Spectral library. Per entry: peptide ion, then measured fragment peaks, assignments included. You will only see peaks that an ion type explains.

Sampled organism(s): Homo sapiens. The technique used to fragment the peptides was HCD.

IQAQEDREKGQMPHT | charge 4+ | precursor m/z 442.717
101.072 = 26 [imm Q]
102.056 = 37 [y1-H2O]
110.072 = 82 [imm H]
120.066 = 25 [y1]
129.066 = 14 [y2++]
225.124 = 26 [b2-NH3]
239.114 = 19 [y2-H2O]
242.150 = 37 [b2]
257.125 = 21 [y2]
336.167 = 25 [y3-H2O]
354.178 = 44 [y3]
485.894 = 14 [y12+++]
486.226 = 16 [y12+++ isotope]
509.573 = 100 [y13+++]
552.259 = 16 [y14+++]
599.786 = 28 [y10++]
655.301 = 24 [y11-H2O++]
655.801 = 27 [y11-H2O++ isotope]
664.309 = 64 [y11++]
670.300 = 25 [y6]
719.830 = 21 [y12-NH3++]
728.337 = 15 [y12++]
728.838 = 18 [y12++ isotope]
Chance of being right: 99%